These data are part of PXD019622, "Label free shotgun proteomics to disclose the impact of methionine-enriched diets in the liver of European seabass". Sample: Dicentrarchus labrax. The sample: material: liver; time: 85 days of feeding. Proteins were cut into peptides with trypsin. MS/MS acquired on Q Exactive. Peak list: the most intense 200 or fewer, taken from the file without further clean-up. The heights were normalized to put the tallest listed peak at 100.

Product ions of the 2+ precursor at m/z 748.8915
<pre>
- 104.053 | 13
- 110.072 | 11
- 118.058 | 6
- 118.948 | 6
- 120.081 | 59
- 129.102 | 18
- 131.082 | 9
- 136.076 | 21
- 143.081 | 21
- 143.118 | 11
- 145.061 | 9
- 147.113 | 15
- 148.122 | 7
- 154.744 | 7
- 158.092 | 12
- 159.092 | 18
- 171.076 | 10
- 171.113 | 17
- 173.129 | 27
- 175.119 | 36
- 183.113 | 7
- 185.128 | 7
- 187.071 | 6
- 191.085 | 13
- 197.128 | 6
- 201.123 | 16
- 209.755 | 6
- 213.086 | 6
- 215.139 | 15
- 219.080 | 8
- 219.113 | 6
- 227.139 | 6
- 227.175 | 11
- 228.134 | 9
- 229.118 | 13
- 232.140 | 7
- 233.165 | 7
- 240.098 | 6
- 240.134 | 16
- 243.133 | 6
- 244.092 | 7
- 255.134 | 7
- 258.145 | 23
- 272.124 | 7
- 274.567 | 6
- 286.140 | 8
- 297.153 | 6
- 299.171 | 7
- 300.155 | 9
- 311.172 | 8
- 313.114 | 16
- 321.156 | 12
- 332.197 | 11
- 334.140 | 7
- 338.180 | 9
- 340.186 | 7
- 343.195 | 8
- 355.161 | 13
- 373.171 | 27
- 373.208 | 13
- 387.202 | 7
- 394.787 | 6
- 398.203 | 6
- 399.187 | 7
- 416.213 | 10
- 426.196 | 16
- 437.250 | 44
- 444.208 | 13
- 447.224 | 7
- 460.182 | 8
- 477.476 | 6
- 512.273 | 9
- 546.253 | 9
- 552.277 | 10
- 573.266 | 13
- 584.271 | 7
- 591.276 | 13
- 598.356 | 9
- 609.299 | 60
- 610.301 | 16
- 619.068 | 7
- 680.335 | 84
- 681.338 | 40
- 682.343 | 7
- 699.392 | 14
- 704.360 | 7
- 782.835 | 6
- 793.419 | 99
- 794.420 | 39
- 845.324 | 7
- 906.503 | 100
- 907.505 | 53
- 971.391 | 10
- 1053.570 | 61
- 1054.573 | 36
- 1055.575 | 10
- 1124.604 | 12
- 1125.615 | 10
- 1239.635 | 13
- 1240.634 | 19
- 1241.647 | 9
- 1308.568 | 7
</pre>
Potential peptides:
- SGLDAFLLAGDVYR 99%
Formula: C68H105N17O21
Mass error: +0.9 ppm
Share of listed intensity explained: 71%
Bonds covered: 12 of 13
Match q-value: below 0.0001
Species: Dicentrarchus labrax
Measured neutral mass: 1495.768 Da
Interpreted peaks: 175.119 -> y1, 338.180 -> y2, 437.250 -> y3, 552.277 -> y4, 609.299 -> y5, 680.335 -> y6, 793.419 -> y7, 906.503 -> y8, 1053.570 -> y9, 1124.604 -> y10, 1239.635 -> y11, 145.061 -> b2, 258.145 -> b3, 373.171 -> b4, 444.208 -> b5, 591.276 -> b6, 704.360 -> b7, 158.092 -> y1-NH3, 321.156 -> y2-NH3, 240.134 -> b3-H2O, 355.161 -> b4-H2O, 426.196 -> b5-H2O, 573.266 -> b6-H2O, 416.213 -> a5, 143.118 -> int. GL-CO, 171.113 -> int. GL, 185.128 -> int. LA, 187.071 -> int. DA, 201.123 -> int. LD-CO, 219.113 -> int. AF, 227.175 -> int. LL, 229.118 -> int. LD, 244.092 -> int. AGD, 272.124 -> int. GDV, 286.140 -> int. GLD, 300.155 -> int. LDA, 332.197 -> int. AFL, 334.140 -> int. DAF, 447.224 -> int. LDAF, 120.081 -> immonium F, 136.076 -> immonium Y, 610.301 -> y5 isotope, 681.338 -> y6 isotope, 682.343 -> y6 2nd isotope, 794.420 -> y7 isotope, 907.505 -> y8 isotope, 1054.573 -> y9 isotope, 1055.575 -> y9 2nd isotope, 1125.615 -> y10 isotope, 1240.634 -> y11 isotope, 1241.647 -> y11 2nd isotope